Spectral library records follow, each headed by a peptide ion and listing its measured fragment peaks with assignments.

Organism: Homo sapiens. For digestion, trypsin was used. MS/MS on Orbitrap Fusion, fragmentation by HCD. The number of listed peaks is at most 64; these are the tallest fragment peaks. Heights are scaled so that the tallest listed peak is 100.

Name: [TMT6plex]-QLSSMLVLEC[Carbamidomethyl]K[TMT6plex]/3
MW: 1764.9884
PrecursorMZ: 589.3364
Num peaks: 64
120.080 24
133.043 8 imm(C(cam))
136.076 13
143.117 11
144.102 15
159.091 60
171.112 7
175.119 34
185.164 11
199.071 9
214.799 8
215.138 11
224.139 8
226.258 32
226.289 14
227.102 18
230.170 80 whole tag
242.149 11
248.180 12
268.656 12 y2++
296.122 7
343.253 9
358.231 14 b1+
369.195 8
376.274 92 y1+
400.271 7
440.234 12
446.753 13
471.311 9 b2+
477.322 28
483.300 9
486.304 14
501.323 25
536.304 74 y2+
545.278 25
608.362 11
614.293 11
614.405 58
627.365 20 b4-H2O+
645.375 73 b4+
647.362 10
665.366 100
666.393 32
667.365 9
692.379 27
705.307 26
713.473 15
714.468 8
748.423 15 a5+
758.408 17 b5-H2O+
776.417 97 b5+
778.428 40 y4+
795.437 11
828.501 20
889.501 67 b6+
891.368 10
892.495 14
979.523 10
986.565 24
988.572 26 b7+
1019.569 10
1020.551 20
1023.555 21
1076.096 7
Confidence: confident

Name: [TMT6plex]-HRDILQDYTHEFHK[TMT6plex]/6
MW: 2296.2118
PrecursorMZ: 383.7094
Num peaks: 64
120.080 3 imm(F)
136.075 26 imm(Y)
156.076 1
165.783 1
170.120 2
175.116 2 b2+++
181.061 2
184.118 2 b1++
189.462 2
192.101 1
195.087 2
213.457 7 b3+++
226.255 4
226.286 4
227.065 1
230.169 13 whole tag
239.113 8 internal-TH
241.157 1
241.819 3
248.172 1
251.102 6
257.170 9 y2++
262.168 4 b2++
267.107 4 internal-HE
283.689 15
309.505 2 y5+++
311.166 4 b3-NH3++
313.242 1
319.182 4
319.681 100 b3++
328.193 1
330.704 2 y3++
343.187 2 y6+++
362.224 8
368.157 3 internal-THE
375.730 2
376.222 16 b4++
376.275 18 y1+
386.214 4
386.722 2
395.226 2 y4++
396.164 2 internal-HEF-H2O
414.176 2 internal-HEF
418.767 6
429.879 1
432.765 5 b5++
441.280 3
463.755 9 y5++
465.271 1
472.569 1
472.894 5
505.276 2 y6-H2O++
507.208 1
513.333 9 y2+
514.269 4
514.779 3
583.337 2
595.814 1 y7++
607.333 2
621.325 2 b3-NH3+
628.241 2
660.402 7 y3+
757.277 3
789.442 4 y4+
Confidence: confident

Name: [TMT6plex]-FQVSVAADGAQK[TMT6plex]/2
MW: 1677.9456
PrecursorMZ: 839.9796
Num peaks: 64
120.080 4 imm(F)
136.075 9
138.055 5
171.111 4 internal-VA
173.149 5
175.119 11
175.156 3
181.096 3
186.152 5
188.159 6
199.107 11
212.102 5
226.270 19
227.101 4
229.166 4
230.169 100 whole tag
248.179 26
349.242 13 a1+
376.276 27 y1+
377.235 19 b1+
390.199 3
477.301 8 a2+
489.358 6
504.330 7 y2+
505.296 36 b2+
576.371 8 a3+
587.373 4
604.364 18 b3+
632.391 33 y4+
652.420 4
673.387 4 b4-H2O+
691.396 19 b4+
692.390 4
747.416 9 y5+
762.473 5 a5+
772.439 6
790.464 14 b5+
794.916 6
803.433 5
803.922 4
809.413 3
818.453 10 y6+
831.453 4 prec-NH3++
861.504 12 b6+
889.489 14 y7+
929.530 5
932.547 3 b7+
949.469 3
988.555 6 y8+
1047.576 15 b8+
1048.562 6
1075.585 15 y9+
1104.584 4 b9+
1174.656 6 y10+
1175.630 6 b10+
1286.655 3 b11-NH3+
1302.714 4 y11+
1303.689 7 b11+
1449.763 3
1450.760 3
1520.816 7
1521.816 11
1522.821 12
1525.824 6
Confidence: confident

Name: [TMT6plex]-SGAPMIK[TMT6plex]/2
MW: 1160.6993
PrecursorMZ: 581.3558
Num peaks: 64
120.080 6
133.043 4
136.075 12
158.092 4
159.092 3
159.134 3
173.149 7
175.119 18
175.156 4
184.096 4
186.151 6
188.158 7
226.261 8
229.099 2
229.167 3
230.170 100 whole tag
248.180 15
265.119 6
289.207 3 a1+
313.242 3
315.258 5
317.202 5 b1+
329.239 3
343.253 11
345.196 3
362.208 3
374.222 9 b2+
376.275 27 y1+
417.266 12 a3+
445.259 17 b3+
456.336 9
489.359 6 y2+
506.286 4
527.378 6
547.282 4
557.348 6
560.334 3
572.351 5 prec-H2O++
617.852 3
620.396 3 y3+
642.402 11
645.361 5 a5+
658.406 3
673.354 9 b5+
717.451 21 y4+
758.439 4 a6+
767.403 4
770.452 4
771.467 3 y5-NH3+
786.438 7 b6+
788.476 3
791.919 3
792.424 4
792.928 5
799.430 3
804.448 2
845.503 5 y6+
932.546 5
933.532 3
1002.575 4
1003.573 15
1005.576 14
1006.584 16
1008.577 6
Confidence: confident

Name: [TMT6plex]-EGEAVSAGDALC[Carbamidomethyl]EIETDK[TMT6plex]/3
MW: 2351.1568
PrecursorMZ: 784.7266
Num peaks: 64
120.081 9
133.042 28 imm(C(cam))
159.076 12 internal-SA
175.119 13
199.071 8
213.087 6
215.138 8 internal-EI-CO
216.097 7 internal-SAG
226.254 7
226.285 10
230.169 76 whole tag
243.133 6 internal-EI
244.092 21 internal-AGD
262.084 14 internal-C[Carbamidomethyl]E-CO
290.080 36 internal-C[Carbamidomethyl]E
315.129 6 internal-AGDA
315.259 9
322.187 14
331.124 35 internal-SAGD
343.253 15
358.193 9
376.274 80 y1+
392.704 26
401.711 11
402.158 9
403.164 13 internal-LC[Carbamidomethyl]E
420.287 7
428.221 23
451.227 14
456.338 14
465.745 7
488.255 7
491.301 41 y2+
514.246 10
545.274 27 b3+
569.422 7
592.347 67 y3+
616.311 68 b4+
656.381 8
684.376 21
687.382 14 a5+
703.380 23 y4-H2O+
715.380 100 b5+
721.391 77 y4+
726.289 14
802.411 39 b6+
834.473 33 y5+
844.472 10
855.444 8 b7-H2O+
873.448 18 b7+
930.471 12 b8+
945.523 7
963.520 18 y6+
1045.495 63 b9+
1088.542 7 a10+
1114.417 7
1116.536 56 b10+
1119.527 10
1123.544 25 y7+
1227.516 9
1229.629 19
1411.653 6
1412.642 16
1415.640 8
Confidence: confident

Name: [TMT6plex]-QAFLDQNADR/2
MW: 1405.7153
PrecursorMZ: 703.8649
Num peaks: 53
120.081 9 imm(F)
155.127 6
157.110 4
158.092 12 y1-NH3+
173.150 7
175.119 74 y1+
175.156 8
185.762 4
186.088 4 internal-NA
186.153 6
188.160 10
226.278 25
230.170 100 whole tag
230.197 7
273.121 9 y2-NH3+
330.232 20 a1+
331.217 6
358.228 34 b1+
376.275 18
401.273 6 a2+
429.265 21 b2+
458.198 5 y4-NH3+
475.349 9
575.289 5
576.333 29 b3+
585.274 9 y5-H2O+
586.258 15 y5-NH3+
603.282 40 y5+
676.350 6
688.469 6
689.418 17 b4+
695.357 7 prec-NH3++
718.311 5 y6+
804.448 39 b5+
930.592 7
931.611 9
932.497 7 b6+
978.468 7 y8+
1029.650 5
1049.493 21 y9+
1175.775 6
1176.787 8
1177.562 8
1178.609 5
1232.587 13
1246.804 7
1247.818 37
1248.842 41
1249.578 23
1250.544 10
1250.827 30
1251.578 15
1252.575 24
Confidence: confident